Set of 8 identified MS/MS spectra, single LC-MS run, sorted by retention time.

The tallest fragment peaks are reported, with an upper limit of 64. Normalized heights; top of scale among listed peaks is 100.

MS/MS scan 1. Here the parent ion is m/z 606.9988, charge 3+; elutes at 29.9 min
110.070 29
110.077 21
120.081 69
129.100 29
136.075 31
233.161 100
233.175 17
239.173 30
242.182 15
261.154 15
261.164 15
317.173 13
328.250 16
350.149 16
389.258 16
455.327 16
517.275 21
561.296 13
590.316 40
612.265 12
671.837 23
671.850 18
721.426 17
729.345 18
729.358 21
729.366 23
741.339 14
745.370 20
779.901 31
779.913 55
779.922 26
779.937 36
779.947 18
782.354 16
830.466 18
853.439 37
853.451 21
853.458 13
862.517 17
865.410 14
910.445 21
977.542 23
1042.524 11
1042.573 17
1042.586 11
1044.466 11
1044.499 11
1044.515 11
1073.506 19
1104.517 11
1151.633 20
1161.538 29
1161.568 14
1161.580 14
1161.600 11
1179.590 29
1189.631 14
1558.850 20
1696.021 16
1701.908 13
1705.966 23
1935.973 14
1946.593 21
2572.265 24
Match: IFGVIKGFVEPDHYVV
Assignment confidence: firm
What each peak is:
110.070 29 imm H
110.077 21 unassigned
120.081 69 imm F
129.100 29 unassigned
136.075 31 imm Y
233.161 100 a2
233.175 17 unassigned
239.173 30 unassigned
242.182 15 unassigned
261.154 15 unassigned
261.164 15 b2
317.173 13 unassigned
328.250 16 unassigned
350.149 16 int PDH
389.258 16 unassigned
455.327 16 unassigned
517.275 21 y4
561.296 13 unassigned
590.316 40 unassigned
612.265 12 unassigned
671.837 23 unassigned
671.850 18 unassigned
721.426 17 unassigned
729.345 18 unassigned
729.358 21 y6
729.366 23 unassigned
741.339 14 unassigned
745.370 20 unassigned
779.901 31 unassigned
779.913 55 y14(2+)
779.922 26 unassigned
779.937 36 unassigned
779.947 18 unassigned
782.354 16 unassigned
830.466 18 unassigned
853.439 37 unassigned
853.451 21 y15(2+)
853.458 13 unassigned
862.517 17 b8
865.410 14 unassigned
910.445 21 unassigned
977.542 23 unassigned
1042.524 11 unassigned
1042.573 17 unassigned
1042.586 11 unassigned
1044.466 11 unassigned
1044.499 11 unassigned
1044.515 11 unassigned
1073.506 19 unassigned
1104.517 11 y9
1151.633 20 unassigned
1161.538 29 unassigned
1161.568 14 y10
1161.580 14 unassigned
1161.600 11 unassigned
1179.590 29 unassigned
1189.631 14 unassigned
1558.850 20 y14
1696.021 16 unassigned
1701.908 13 b15
1705.966 23 unassigned
1935.973 14 unassigned
1946.593 21 unassigned
2572.265 24 unassigned

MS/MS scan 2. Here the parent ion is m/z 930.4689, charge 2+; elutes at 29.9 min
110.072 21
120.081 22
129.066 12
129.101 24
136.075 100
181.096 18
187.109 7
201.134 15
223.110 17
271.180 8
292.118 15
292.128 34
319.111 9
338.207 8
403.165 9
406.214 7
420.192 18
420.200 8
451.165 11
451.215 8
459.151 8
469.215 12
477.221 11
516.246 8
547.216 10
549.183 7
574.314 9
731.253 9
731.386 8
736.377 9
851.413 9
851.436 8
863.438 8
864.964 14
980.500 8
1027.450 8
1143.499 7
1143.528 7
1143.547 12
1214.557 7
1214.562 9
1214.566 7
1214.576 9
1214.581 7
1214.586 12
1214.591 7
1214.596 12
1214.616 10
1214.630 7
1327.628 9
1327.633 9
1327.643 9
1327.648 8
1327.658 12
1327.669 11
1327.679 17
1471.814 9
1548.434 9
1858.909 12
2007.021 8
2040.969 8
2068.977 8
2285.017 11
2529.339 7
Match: YQQLLAYEDRLYGDI
Assignment confidence: firm
What each peak is:
110.072 21 unassigned
120.081 22 unassigned
129.066 12 unassigned
129.101 24 unassigned
136.075 100 imm Y
181.096 18 unassigned
187.109 7 unassigned
201.134 15 unassigned
223.110 17 unassigned
271.180 8 unassigned
292.118 15 unassigned
292.128 34 b2
319.111 9 unassigned
338.207 8 unassigned
403.165 9 b3-17
406.214 7 unassigned
420.192 18 b3
420.200 8 unassigned
451.165 11 unassigned
451.215 8 unassigned
459.151 8 unassigned
469.215 12 unassigned
477.221 11 unassigned
516.246 8 b4-17
547.216 10 unassigned
549.183 7 unassigned
574.314 9 unassigned
731.253 9 unassigned
731.386 8 unassigned
736.377 9 y6
851.413 9 unassigned
851.436 8 y7
863.438 8 b7-17
864.964 14 unassigned
980.500 8 y8
1027.450 8 unassigned
1143.499 7 unassigned
1143.528 7 y9
1143.547 12 unassigned
1214.557 7 unassigned
1214.562 9 unassigned
1214.566 7 y10
1214.576 9 unassigned
1214.581 7 unassigned
1214.586 12 unassigned
1214.591 7 unassigned
1214.596 12 unassigned
1214.616 10 unassigned
1214.630 7 unassigned
1327.628 9 unassigned
1327.633 9 unassigned
1327.643 9 unassigned
1327.648 8 y11
1327.658 12 unassigned
1327.669 11 unassigned
1327.679 17 unassigned
1471.814 9 unassigned
1548.434 9 unassigned
1858.909 12 unassigned
2007.021 8 unassigned
2040.969 8 unassigned
2068.977 8 unassigned
2285.017 11 unassigned
2529.339 7 unassigned

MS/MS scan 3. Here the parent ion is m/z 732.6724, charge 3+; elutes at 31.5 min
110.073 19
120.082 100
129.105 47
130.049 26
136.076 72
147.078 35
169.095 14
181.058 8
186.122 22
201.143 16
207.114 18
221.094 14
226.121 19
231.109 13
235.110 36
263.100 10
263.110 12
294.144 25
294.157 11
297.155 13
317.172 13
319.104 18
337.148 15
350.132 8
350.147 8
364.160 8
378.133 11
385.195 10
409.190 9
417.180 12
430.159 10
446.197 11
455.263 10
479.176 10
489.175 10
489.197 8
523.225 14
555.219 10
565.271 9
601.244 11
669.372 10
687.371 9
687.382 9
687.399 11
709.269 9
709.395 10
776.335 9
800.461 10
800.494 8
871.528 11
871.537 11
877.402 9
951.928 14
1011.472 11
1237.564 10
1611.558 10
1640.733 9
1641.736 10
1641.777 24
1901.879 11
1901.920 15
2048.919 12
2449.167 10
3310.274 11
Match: GKEMKLLAYDDDFDFNFQ
Assignment confidence: good
What each peak is:
110.073 19 unassigned
120.082 100 imm F
129.105 47 unassigned
130.049 26 y1-17
136.076 72 imm Y
147.078 35 y1
169.095 14 b2-17
181.058 8 unassigned
186.122 22 b2
201.143 16 unassigned
207.114 18 unassigned
221.094 14 unassigned
226.121 19 unassigned
231.109 13 unassigned
235.110 36 unassigned
263.100 10 unassigned
263.110 12 unassigned
294.144 25 y2
294.157 11 unassigned
297.155 13 b3-18
317.172 13 unassigned
319.104 18 unassigned
337.148 15 unassigned
350.132 8 int AYD
350.147 8 unassigned
364.160 8 unassigned
378.133 11 int DDF
385.195 10 unassigned
409.190 9 int FNF
417.180 12 unassigned
430.159 10 unassigned
446.197 11 b4
455.263 10 unassigned
479.176 10 unassigned
489.175 10 unassigned
489.197 8 unassigned
523.225 14 unassigned
555.219 10 unassigned
565.271 9 unassigned
601.244 11 unassigned
669.372 10 b6-18
687.371 9 unassigned
687.382 9 b6
687.399 11 unassigned
709.269 9 unassigned
709.395 10 unassigned
776.335 9 unassigned
800.461 10 b7
800.494 8 unassigned
871.528 11 unassigned
871.537 11 unassigned
877.402 9 unassigned
951.928 14 b16(2+)
1011.472 11 unassigned
1237.564 10 unassigned
1611.558 10 unassigned
1640.733 9 unassigned
1641.736 10 b14
1641.777 24 unassigned
1901.879 11 unassigned
1901.920 15 unassigned
2048.919 12 unassigned
2449.167 10 unassigned
3310.274 11 unassigned

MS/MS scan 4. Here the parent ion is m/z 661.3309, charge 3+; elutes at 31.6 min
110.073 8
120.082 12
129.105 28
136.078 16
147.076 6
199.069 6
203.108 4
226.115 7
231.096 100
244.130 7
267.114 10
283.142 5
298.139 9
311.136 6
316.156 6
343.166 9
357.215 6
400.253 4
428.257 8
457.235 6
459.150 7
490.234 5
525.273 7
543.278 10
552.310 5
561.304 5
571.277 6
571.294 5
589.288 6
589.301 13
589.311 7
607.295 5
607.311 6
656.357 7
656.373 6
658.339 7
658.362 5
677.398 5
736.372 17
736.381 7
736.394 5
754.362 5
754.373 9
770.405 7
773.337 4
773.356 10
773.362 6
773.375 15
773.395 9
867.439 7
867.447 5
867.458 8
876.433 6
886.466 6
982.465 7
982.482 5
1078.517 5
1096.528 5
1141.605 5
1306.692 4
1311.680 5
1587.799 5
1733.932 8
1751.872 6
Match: ESVKYFLDNLDKLGEPD
Assignment confidence: firm
What each peak is:
110.073 8 unassigned
120.082 12 imm F
129.105 28 unassigned
136.078 16 imm Y
147.076 6 unassigned
199.069 6 b2-18
203.108 4 unassigned
226.115 7 unassigned
231.096 100 y2
244.130 7 int DK
267.114 10 unassigned
283.142 5 int YF-28
298.139 9 b3-18
311.136 6 int YF
316.156 6 unassigned
343.166 9 unassigned
357.215 6 int LDK
400.253 4 unassigned
428.257 8 unassigned
457.235 6 unassigned
459.150 7 unassigned
490.234 5 int FLDN
525.273 7 unassigned
543.278 10 unassigned
552.310 5 int KYFL
561.304 5 unassigned
571.277 6 unassigned
571.294 5 unassigned
589.288 6 unassigned
589.301 13 b5-18
589.311 7 unassigned
607.295 5 unassigned
607.311 6 b5
656.357 7 unassigned
656.373 6 unassigned
658.339 7 y6
658.362 5 unassigned
677.398 5 unassigned
736.372 17 b6-18
736.381 7 unassigned
736.394 5 unassigned
754.362 5 unassigned
754.373 9 b6
770.405 7 unassigned
773.337 4 unassigned
773.356 10 unassigned
773.362 6 y7
773.375 15 unassigned
773.395 9 unassigned
867.439 7 b15-18(2+)
867.447 5 unassigned
867.458 8 b7
876.433 6 b15(2+)
886.466 6 unassigned
982.465 7 unassigned
982.482 5 b8
1078.517 5 b9-18
1096.528 5 b9
1141.605 5 unassigned
1306.692 4 unassigned
1311.680 5 unassigned
1587.799 5 unassigned
1733.932 8 unassigned
1751.872 6 b15

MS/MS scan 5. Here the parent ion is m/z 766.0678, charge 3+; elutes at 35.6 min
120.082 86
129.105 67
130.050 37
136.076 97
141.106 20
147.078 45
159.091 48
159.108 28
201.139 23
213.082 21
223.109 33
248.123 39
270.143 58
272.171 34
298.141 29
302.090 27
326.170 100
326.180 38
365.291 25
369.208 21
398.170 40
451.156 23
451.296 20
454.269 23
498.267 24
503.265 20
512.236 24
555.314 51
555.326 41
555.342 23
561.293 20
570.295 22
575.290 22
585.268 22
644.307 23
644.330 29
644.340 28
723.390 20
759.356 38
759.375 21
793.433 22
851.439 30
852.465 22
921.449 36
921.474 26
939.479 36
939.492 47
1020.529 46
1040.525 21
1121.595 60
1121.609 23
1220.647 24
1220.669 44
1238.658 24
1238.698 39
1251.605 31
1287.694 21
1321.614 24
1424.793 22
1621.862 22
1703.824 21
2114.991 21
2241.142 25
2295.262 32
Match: TPKEVPAESVTVWIDPLDATQ
Assignment confidence: firm
What each peak is:
120.082 86 unassigned
129.105 67 unassigned
130.050 37 y1-17
136.076 97 unassigned
141.106 20 unassigned
147.078 45 y1
159.091 48 imm W
159.108 28 unassigned
201.139 23 unassigned
213.082 21 unassigned
223.109 33 unassigned
248.123 39 y2
270.143 58 unassigned
272.171 34 unassigned
298.141 29 int PAE
302.090 27 unassigned
326.170 100 int EVP
326.180 38 unassigned
365.291 25 unassigned
369.208 21 unassigned
398.170 40 unassigned
451.156 23 unassigned
451.296 20 unassigned
454.269 23 int PKEV
498.267 24 unassigned
503.265 20 unassigned
512.236 24 unassigned
555.314 51 b5
555.326 41 unassigned
555.342 23 unassigned
561.293 20 b11-18(2+)
570.295 22 b11(2+)
575.290 22 unassigned
585.268 22 unassigned
644.307 23 unassigned
644.330 29 y6
644.340 28 unassigned
723.390 20 b7
759.356 38 y7
759.375 21 unassigned
793.433 22 unassigned
851.439 30 unassigned
852.465 22 b8
921.449 36 unassigned
921.474 26 b9-18
939.479 36 b9
939.492 47 unassigned
1020.529 46 b10-18
1040.525 21 y9-18
1121.595 60 b11-18
1121.609 23 unassigned
1220.647 24 b12-18
1220.669 44 unassigned
1238.658 24 b12
1238.698 39 unassigned
1251.605 31 unassigned
1287.694 21 unassigned
1321.614 24 unassigned
1424.793 22 b13
1621.862 22 unassigned
1703.824 21 unassigned
2114.991 21 unassigned
2241.142 25 unassigned
2295.262 32 unassigned

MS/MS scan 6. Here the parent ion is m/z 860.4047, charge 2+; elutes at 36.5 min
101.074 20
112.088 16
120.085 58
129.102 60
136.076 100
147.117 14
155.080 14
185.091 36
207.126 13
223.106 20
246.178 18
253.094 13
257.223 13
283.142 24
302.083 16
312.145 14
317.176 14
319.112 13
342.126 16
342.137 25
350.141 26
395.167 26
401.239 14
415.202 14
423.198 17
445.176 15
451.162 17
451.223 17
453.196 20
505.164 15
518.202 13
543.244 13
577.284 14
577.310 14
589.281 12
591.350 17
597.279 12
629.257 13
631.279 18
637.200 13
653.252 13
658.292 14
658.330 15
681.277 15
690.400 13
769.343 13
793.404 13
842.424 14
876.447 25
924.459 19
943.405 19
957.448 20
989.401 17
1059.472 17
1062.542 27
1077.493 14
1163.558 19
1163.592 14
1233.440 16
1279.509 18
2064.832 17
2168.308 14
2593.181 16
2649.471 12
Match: DPENTTWADIEAMVK
Assignment confidence: firm
What each peak is:
101.074 20 unassigned
112.088 16 unassigned
120.085 58 unassigned
129.102 60 y1-18
136.076 100 unassigned
147.117 14 y1
155.080 14 unassigned
185.091 36 a2
207.126 13 unassigned
223.106 20 unassigned
246.178 18 y2
253.094 13 unassigned
257.223 13 unassigned
283.142 24 unassigned
302.083 16 unassigned
312.145 14 unassigned
317.176 14 unassigned
319.112 13 unassigned
342.126 16 b3
342.137 25 unassigned
350.141 26 unassigned
395.167 26 unassigned
401.239 14 unassigned
415.202 14 unassigned
423.198 17 unassigned
445.176 15 unassigned
451.162 17 unassigned
451.223 17 unassigned
453.196 20 unassigned
505.164 15 unassigned
518.202 13 unassigned
543.244 13 unassigned
577.284 14 unassigned
577.310 14 y5
589.281 12 unassigned
591.350 17 unassigned
597.279 12 unassigned
629.257 13 unassigned
631.279 18 unassigned
637.200 13 unassigned
653.252 13 unassigned
658.292 14 b6
658.330 15 unassigned
681.277 15 unassigned
690.400 13 y6
769.343 13 unassigned
793.404 13 unassigned
842.424 14 unassigned
876.447 25 y8
924.459 19 unassigned
943.405 19 unassigned
957.448 20 unassigned
989.401 17 unassigned
1059.472 17 unassigned
1062.542 27 y9
1077.493 14 unassigned
1163.558 19 unassigned
1163.592 14 y10
1233.440 16 unassigned
1279.509 18 unassigned
2064.832 17 unassigned
2168.308 14 unassigned
2593.181 16 unassigned
2649.471 12 unassigned

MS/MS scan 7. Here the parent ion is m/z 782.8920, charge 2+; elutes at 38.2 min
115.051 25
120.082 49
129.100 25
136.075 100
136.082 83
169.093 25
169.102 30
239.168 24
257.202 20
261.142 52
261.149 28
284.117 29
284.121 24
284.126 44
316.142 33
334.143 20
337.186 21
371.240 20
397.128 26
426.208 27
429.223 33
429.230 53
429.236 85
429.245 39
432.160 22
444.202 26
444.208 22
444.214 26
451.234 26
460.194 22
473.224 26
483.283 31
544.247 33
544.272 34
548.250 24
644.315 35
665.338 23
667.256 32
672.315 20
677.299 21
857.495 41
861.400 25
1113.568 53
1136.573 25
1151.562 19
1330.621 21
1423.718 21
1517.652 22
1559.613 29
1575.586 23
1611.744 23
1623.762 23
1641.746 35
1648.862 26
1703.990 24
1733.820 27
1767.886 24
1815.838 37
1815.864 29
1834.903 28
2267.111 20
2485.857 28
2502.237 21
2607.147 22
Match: SDLQLSTYLDPALE
Assignment confidence: good
What each peak is:
115.051 25 unassigned
120.082 49 unassigned
129.100 25 unassigned
136.075 100 imm Y
136.082 83 unassigned
169.093 25 unassigned
169.102 30 unassigned
239.168 24 unassigned
257.202 20 unassigned
261.142 52 y2
261.149 28 unassigned
284.117 29 unassigned
284.121 24 unassigned
284.126 44 int DPA
316.142 33 b3
334.143 20 unassigned
337.186 21 unassigned
371.240 20 unassigned
397.128 26 unassigned
426.208 27 b4-18
429.223 33 unassigned
429.230 53 unassigned
429.236 85 y4
429.245 39 unassigned
432.160 22 unassigned
444.202 26 unassigned
444.208 22 b4
444.214 26 unassigned
451.234 26 unassigned
460.194 22 unassigned
473.224 26 unassigned
483.283 31 unassigned
544.247 33 unassigned
544.272 34 y5
548.250 24 unassigned
644.315 35 b6
665.338 23 unassigned
667.256 32 unassigned
672.315 20 unassigned
677.299 21 unassigned
857.495 41 unassigned
861.400 25 unassigned
1113.568 53 unassigned
1136.573 25 b10
1151.562 19 unassigned
1330.621 21 unassigned
1423.718 21 unassigned
1517.652 22 unassigned
1559.613 29 unassigned
1575.586 23 unassigned
1611.744 23 unassigned
1623.762 23 unassigned
1641.746 35 unassigned
1648.862 26 unassigned
1703.990 24 unassigned
1733.820 27 unassigned
1767.886 24 unassigned
1815.838 37 unassigned
1815.864 29 unassigned
1834.903 28 unassigned
2267.111 20 unassigned
2485.857 28 unassigned
2502.237 21 unassigned
2607.147 22 unassigned

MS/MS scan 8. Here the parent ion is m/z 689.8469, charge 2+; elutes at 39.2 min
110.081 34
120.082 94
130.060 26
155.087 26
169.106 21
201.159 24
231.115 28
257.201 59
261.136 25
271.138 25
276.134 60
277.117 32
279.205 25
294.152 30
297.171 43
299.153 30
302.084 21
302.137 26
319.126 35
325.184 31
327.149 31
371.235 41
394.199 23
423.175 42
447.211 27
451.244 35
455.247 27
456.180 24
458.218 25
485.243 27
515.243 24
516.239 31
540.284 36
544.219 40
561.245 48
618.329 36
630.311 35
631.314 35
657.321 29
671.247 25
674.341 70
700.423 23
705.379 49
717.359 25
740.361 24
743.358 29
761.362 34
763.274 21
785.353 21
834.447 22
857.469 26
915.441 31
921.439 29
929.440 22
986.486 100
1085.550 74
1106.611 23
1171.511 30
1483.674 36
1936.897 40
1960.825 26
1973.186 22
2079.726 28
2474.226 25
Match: PAMFNISPGAVQF
Assignment confidence: firm
What each peak is:
110.081 34 unassigned
120.082 94 imm F
130.060 26 unassigned
155.087 26 unassigned
169.106 21 unassigned
201.159 24 unassigned
231.115 28 unassigned
257.201 59 unassigned
261.136 25 unassigned
271.138 25 unassigned
276.134 60 y2-18
277.117 32 y2-17
279.205 25 unassigned
294.152 30 y2
297.171 43 unassigned
299.153 30 unassigned
302.084 21 unassigned
302.137 26 unassigned
319.126 35 unassigned
325.184 31 int PGAV
327.149 31 unassigned
371.235 41 unassigned
394.199 23 unassigned
423.175 42 unassigned
447.211 27 b4
451.244 35 unassigned
455.247 27 unassigned
456.180 24 unassigned
458.218 25 unassigned
485.243 27 unassigned
515.243 24 unassigned
516.239 31 unassigned
540.284 36 unassigned
544.219 40 b5-17
561.245 48 b5
618.329 36 y6
630.311 35 unassigned
631.314 35 unassigned
657.321 29 b6-17
671.247 25 unassigned
674.341 70 b6
700.423 23 unassigned
705.379 49 y7
717.359 25 unassigned
740.361 24 unassigned
743.358 29 b7-18
761.362 34 b7
763.274 21 unassigned
785.353 21 unassigned
834.447 22 unassigned
857.469 26 unassigned
915.441 31 b9
921.439 29 unassigned
929.440 22 unassigned
986.486 100 b10
1085.550 74 b11
1106.611 23 unassigned
1171.511 30 unassigned
1483.674 36 unassigned
1936.897 40 unassigned
1960.825 26 unassigned
1973.186 22 unassigned
2079.726 28 unassigned
2474.226 25 unassigned

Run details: Taxonomy: Homo sapiens. The sample: run type: fraction series; strain: IHW09004; material: HLA-homozygous B lymphoblastoid cells; medium: RPMI with 15% fetal bovine serum and sodium pyruvate; extract: HLA-DQ-bound peptides (SPVL3 antibody affinity eluate); fraction: RP-HPLC fraction 25. These are peptides measured without any protease digest. Source instrument: TripleTOF 5600.